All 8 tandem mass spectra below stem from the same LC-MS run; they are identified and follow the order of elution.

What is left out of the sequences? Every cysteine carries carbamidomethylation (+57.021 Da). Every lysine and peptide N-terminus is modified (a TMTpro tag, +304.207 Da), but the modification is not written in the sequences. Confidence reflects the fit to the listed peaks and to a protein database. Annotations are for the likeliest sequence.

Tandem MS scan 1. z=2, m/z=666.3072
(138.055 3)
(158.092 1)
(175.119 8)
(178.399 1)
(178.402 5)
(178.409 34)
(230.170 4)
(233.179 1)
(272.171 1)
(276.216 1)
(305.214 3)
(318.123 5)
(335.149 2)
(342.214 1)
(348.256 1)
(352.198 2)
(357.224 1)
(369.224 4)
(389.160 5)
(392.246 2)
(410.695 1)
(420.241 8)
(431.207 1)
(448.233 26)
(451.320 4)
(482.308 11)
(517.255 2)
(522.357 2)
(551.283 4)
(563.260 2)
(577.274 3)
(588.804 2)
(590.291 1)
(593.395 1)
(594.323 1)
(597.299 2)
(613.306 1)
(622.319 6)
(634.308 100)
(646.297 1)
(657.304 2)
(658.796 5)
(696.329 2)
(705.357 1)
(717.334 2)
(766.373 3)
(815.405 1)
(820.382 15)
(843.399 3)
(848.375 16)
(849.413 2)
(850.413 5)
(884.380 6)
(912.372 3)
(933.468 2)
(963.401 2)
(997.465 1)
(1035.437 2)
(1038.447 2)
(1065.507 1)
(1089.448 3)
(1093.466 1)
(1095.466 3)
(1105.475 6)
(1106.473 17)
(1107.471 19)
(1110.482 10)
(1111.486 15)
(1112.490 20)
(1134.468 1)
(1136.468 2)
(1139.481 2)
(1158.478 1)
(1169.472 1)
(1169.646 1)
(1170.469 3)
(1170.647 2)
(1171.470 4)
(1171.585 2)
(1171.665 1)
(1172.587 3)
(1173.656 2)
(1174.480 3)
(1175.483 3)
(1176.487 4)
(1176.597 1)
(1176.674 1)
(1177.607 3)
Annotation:
parent-CH4SO^2 634.308
y3 448.233
y7-CH4SO 848.375
b5-CH4SO 820.382
y1 175.119
b1 420.241
b5 884.380
b3 622.319
y2-NH3 318.123
b2 551.283
tag ion 305.214
y7 912.372
a1 392.246
b6-CH4SO 933.468
y4 563.260
y2 335.149
y6-CH4SO 717.334
b7-H2O 1139.481
parent-H2O^2 657.304
a3 594.323
y3-NH3 431.207
b4-CH4SO 705.357
b6 997.465
y5-CH4SO 646.297
y1-NH3 158.092
Top candidate: DMAM[Oxidation]DLCR
Estimated confidence: firm
Not ruled out: none found

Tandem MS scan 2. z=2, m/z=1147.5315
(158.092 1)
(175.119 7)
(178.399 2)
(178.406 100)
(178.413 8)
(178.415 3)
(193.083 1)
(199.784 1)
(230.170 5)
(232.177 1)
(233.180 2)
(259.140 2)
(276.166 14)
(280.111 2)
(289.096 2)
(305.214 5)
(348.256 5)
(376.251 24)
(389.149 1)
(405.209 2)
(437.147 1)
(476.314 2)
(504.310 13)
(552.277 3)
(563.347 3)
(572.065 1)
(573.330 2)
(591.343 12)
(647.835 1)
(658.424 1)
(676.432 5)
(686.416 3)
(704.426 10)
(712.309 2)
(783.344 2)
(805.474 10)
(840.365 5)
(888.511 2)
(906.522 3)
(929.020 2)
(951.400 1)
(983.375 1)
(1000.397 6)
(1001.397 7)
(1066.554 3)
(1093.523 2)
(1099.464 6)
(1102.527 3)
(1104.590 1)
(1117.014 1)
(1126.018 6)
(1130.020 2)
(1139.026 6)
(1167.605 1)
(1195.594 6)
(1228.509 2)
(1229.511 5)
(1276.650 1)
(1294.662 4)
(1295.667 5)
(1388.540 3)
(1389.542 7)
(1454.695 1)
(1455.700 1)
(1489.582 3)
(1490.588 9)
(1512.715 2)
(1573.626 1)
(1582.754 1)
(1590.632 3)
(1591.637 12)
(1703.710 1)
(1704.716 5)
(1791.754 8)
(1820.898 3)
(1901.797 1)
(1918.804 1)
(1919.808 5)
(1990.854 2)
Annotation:
b1 376.251
y2 276.166
b2 504.310
b3 591.343
b4 704.426
b5 805.474
y8 13C 1001.397
y1 175.119
parent-NH3^2 1139.026
y9 1099.464
y8 1000.397
b8 1195.594
a1 348.256
a4 676.432
y7 840.365
b9 13C 1295.667
tag ion 305.214
b9 1294.662
y12 1489.582
y11 1388.540
b4-H2O 686.416
y13 1590.632
y4 552.277
a3 563.347
b7 1066.554
b6 906.522
y10 1228.509
a2 476.314
y5 712.309
y6 783.344
internal-CGA 289.096
b3-H2O 573.330
b6-H2O 888.511
y2-NH3 259.140
y3 405.209
y8-NH3 983.375
y1-NH3 158.092
y14 1703.710
a8 1167.605
y16-NH3 1901.797
b9-H2O 1276.650
internal-CEV 389.149
b10 13C 1455.700
y16 1918.804
internal-CFE 437.147
b12 1582.754
y16-NH3^2 951.400
b10 1454.695
Top candidate: AQSLTTCEVCGACFETR
Estimated confidence: firm
Not ruled out: none found

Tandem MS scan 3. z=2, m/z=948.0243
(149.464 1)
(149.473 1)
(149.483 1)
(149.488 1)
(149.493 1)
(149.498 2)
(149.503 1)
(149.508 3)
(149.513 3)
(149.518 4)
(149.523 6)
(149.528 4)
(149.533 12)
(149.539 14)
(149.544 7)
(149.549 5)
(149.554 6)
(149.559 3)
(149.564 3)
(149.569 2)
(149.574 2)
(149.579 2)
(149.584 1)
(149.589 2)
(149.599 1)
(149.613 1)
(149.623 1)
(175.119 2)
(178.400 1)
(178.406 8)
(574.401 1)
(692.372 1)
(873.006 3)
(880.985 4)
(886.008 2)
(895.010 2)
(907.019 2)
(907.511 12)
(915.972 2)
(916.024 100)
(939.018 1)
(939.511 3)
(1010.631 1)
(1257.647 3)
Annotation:
parent-CH4SO^2 916.024
y11-CH4SO 1257.647
parent-NH3^2 939.511
y1 175.119
b2 574.401
parent-H2O^2 939.018
y6-CH4SO 692.372
b6 1010.631
Top candidate: IRPLPEEM[Oxidation]LSYAR
Estimated confidence: good
Not ruled out: none found

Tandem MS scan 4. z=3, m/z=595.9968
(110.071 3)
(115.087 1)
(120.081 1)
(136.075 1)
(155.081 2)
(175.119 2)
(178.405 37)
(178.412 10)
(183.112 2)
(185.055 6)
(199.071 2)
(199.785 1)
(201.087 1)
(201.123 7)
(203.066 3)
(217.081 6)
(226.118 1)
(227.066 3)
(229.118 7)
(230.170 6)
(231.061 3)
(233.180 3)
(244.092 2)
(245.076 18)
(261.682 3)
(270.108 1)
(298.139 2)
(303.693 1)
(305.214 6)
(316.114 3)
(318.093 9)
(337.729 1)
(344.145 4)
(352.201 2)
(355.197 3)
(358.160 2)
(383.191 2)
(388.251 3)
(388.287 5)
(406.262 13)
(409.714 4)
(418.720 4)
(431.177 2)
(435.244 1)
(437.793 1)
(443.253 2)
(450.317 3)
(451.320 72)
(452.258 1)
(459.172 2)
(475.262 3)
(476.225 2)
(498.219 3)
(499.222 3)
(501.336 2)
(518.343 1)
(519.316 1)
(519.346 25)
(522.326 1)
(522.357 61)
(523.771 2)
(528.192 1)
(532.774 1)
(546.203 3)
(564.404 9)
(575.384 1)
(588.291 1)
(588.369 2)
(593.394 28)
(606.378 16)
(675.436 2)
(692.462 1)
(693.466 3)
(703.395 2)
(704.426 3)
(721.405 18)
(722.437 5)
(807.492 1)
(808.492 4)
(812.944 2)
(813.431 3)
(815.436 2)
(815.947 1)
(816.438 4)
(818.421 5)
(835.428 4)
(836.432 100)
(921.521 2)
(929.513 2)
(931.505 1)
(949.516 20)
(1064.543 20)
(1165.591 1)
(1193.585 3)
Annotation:
b5 836.432
y1 451.320
y2 522.357
y3 593.394
b2 519.346
b7 1064.543
b6 949.516
internal-DE 245.076
b4 721.405
b3 606.378
b1 406.262
internal-SDD 318.093
internal-LS 201.123
internal-DL 229.118
tag ion 305.214
internal-SD-H2O 185.055
internal-DE-CO 217.081
b5-H2O 818.421
y4 722.437
internal-DDL 344.145
internal-DD 231.061
b8 1193.585
internal-DEA 316.114
y2^2 261.682
internal-SD 203.066
y4-H2O 704.426
internal-DE-H2O 227.066
internal-DDLD 459.172
a6 921.521
internal-LSDD 431.177
b3-H2O 588.369
b4-H2O 703.395
b2-H2O 501.336
internal-LS-H2O 183.112
internal-LDE 358.160
b6-H2O 931.505
a8 1165.591
internal-EA 201.087
y3-H2O 575.384
Top candidate: TLSDDLDEAAK
Estimated confidence: firm
Not ruled out: none found

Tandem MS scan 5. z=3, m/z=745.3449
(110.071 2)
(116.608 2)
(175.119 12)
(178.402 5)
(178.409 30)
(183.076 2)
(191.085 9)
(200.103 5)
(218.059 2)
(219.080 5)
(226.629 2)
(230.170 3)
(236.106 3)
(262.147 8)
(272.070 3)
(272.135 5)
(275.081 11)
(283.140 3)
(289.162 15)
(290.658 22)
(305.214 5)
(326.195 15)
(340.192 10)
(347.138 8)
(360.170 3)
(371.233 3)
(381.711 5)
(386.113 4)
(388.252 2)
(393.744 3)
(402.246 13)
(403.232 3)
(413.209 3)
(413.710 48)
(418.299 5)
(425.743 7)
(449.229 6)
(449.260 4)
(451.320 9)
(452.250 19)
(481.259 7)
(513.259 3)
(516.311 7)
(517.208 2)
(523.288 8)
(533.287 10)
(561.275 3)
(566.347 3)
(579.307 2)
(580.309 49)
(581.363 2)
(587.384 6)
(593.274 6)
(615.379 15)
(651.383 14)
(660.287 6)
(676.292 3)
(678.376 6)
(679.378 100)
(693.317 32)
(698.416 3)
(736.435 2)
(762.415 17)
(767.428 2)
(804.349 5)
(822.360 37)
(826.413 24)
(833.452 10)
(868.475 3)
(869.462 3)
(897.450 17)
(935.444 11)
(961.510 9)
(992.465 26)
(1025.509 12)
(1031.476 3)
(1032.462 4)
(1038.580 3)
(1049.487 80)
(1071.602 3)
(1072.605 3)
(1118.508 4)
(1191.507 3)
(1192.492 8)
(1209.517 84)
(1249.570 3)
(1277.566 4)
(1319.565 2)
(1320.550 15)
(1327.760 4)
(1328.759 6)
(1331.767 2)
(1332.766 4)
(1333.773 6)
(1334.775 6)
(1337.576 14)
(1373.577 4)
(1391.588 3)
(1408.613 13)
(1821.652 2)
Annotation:
b4 679.378
y10 1209.517
y9 1049.487
b3 580.309
y6 822.360
y5 693.317
y8 992.465
b5 826.413
b1 452.250
b5-CH4SO 762.415
b6 897.450
b4-CH4SO 615.379
y11-NH3 1320.550
y2 289.162
a4 651.383
y11 1337.576
y12 1408.613
y3 402.246
y1 175.119
b7 1025.509
internal-CGG 275.081
y7 935.444
y4 533.287
b6-CH4SO 833.452
b7-CH4SO 961.510
internal-M[Oxidation]A-CO 191.085
y10-NH3 1192.492
b2 523.288
internal-M[Oxidation]AQ 347.138
b3-CH4SO 516.311
y11-H2O^2 660.287
y6-H2O 804.349
internal-AQ 200.103
y2-NH3 272.135
tag ion 305.214
internal-M[Oxidation]A 219.080
y9-NH3 1032.462
y9-H2O 1031.476
y5-NH3 676.292
y10-H2O 1191.507
y12-NH3 1391.588
internal-CG 218.059
y11-H2O 1319.565
Top candidate: M[Oxidation]AGVM[Oxidation]AQCGGLECMLNR
Estimated confidence: firm
Not ruled out: none found

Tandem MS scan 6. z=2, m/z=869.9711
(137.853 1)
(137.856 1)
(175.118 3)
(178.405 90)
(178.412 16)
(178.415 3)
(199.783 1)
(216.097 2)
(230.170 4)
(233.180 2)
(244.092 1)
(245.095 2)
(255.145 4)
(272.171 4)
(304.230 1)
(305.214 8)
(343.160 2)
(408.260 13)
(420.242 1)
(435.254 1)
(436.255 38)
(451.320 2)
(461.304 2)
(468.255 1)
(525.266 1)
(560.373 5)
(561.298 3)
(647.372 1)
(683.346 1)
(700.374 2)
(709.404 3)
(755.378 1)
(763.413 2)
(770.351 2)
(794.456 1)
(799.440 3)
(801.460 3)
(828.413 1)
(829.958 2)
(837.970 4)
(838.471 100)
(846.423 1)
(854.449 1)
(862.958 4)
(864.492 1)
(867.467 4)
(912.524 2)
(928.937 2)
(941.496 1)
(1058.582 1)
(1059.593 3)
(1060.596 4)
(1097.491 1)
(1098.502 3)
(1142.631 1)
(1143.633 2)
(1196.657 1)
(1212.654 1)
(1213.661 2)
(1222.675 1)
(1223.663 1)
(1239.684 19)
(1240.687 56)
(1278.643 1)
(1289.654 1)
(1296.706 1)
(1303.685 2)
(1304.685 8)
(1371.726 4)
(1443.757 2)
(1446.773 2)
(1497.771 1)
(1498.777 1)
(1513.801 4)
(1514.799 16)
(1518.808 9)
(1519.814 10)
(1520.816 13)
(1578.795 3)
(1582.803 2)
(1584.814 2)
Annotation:
b1 436.255
y11-CH4SO 1239.684
a1 408.260
tag ion 305.214
y2 272.171
y2-NH3 255.145
parent-CH4SO^2 837.970
y9 1059.593
y7 799.440
y1 175.118
b4-CH4SO 763.413
y6 700.374
y11 1303.685
y8 912.524
y10-CH4SO 1142.631
y4-NH3 468.255
y6-NH3 683.346
Top candidate: MPM[Oxidation]FIVNTNVPR
Estimated confidence: good
Not ruled out: none found

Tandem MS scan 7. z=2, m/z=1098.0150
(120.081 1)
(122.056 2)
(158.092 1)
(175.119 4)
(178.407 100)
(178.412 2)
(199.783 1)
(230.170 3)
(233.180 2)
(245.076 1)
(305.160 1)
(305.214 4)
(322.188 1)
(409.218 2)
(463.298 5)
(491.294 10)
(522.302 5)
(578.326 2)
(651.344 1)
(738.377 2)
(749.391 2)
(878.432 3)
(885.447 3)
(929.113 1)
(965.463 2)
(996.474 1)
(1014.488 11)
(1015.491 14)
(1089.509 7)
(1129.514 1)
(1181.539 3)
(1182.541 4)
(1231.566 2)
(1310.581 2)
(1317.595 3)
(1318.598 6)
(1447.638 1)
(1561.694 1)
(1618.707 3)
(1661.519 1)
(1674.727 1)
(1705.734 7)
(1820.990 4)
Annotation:
y8 13C 1015.491
y8 1014.488
b1 491.294
parent-NH3^2 1089.509
y11 13C 1318.598
y4 522.302
a1 463.298
tag ion 305.214
y1 175.119
b8 13C 1182.541
y11 1317.595
b8 1181.539
y7 885.447
b5 878.432
y6 738.377
b2 578.326
b9 1310.581
b4 749.391
y3 409.218
b6 965.463
Imm-F 120.081
y2-NH3 305.160
y8-H2O 996.474
y2 322.188
y1-NH3 158.092
y9 1129.514
y5 651.344
Top candidate: WSGNESTDEFSELSFR
Estimated confidence: firm
Not ruled out: none found

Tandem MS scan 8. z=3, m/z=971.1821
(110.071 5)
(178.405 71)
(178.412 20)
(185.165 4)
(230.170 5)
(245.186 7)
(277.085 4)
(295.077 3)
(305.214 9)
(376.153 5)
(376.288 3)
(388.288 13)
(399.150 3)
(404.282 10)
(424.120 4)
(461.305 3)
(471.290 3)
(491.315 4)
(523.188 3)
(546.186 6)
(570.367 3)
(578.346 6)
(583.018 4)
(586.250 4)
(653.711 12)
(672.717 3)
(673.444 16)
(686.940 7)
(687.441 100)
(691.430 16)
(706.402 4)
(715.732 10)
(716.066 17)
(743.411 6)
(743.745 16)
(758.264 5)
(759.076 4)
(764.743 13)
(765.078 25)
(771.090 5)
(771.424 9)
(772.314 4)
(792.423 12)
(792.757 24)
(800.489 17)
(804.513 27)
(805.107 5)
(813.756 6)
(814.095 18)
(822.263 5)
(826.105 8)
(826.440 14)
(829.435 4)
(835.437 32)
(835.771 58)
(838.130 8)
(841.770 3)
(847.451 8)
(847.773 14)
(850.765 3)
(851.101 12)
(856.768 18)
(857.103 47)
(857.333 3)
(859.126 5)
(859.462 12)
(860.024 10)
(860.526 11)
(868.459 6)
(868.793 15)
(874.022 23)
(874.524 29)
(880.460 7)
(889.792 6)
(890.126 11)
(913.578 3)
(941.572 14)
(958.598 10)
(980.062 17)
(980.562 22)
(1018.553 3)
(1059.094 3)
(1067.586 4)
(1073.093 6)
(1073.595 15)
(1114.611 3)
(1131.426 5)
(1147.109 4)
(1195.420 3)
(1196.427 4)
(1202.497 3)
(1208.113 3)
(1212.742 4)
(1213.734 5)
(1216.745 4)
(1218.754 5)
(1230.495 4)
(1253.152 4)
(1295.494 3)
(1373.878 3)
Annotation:
b7^2 687.441
b10^2 13C 874.524
b5 804.513
b10^2 874.022
b12^2 13C 980.562
b12^2 980.062
b9^2 800.489
b4 691.430
b14^2 13C 1073.595
b6 941.572
b1 404.282
tag ion 305.214
y2 245.186
b14^2 1073.093
b3 578.346
internal-PDGEM[Oxidation] 546.186
internal-M[Oxidation]EV 376.153
Imm-H 110.071
internal-EM[Oxidation]M[Oxidation] 424.120
b2 491.315
internal-PEFPD 586.250
b7 1373.878
b6^2 471.290
internal-PDGE 399.150
a6 913.578
internal-M[Oxidation]M[Oxidation]EV 523.188
a1 376.288
Top candidate: VSSLLHKPEFPDGEM[Oxidation]M[Oxidation]EVLI
Estimated confidence: good
Not ruled out: none found

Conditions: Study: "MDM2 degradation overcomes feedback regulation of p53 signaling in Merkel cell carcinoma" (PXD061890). The sample was prepared from Homo sapiens. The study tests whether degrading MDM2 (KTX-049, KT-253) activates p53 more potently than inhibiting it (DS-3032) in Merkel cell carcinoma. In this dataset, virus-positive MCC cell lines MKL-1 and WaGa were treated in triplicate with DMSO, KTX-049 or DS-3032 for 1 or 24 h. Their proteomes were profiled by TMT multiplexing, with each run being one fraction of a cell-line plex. Protein digestion was performed with trypsin. The measurements used Orbitrap Fusion Lumos as the mass spectrometer and HCD for fragmentation.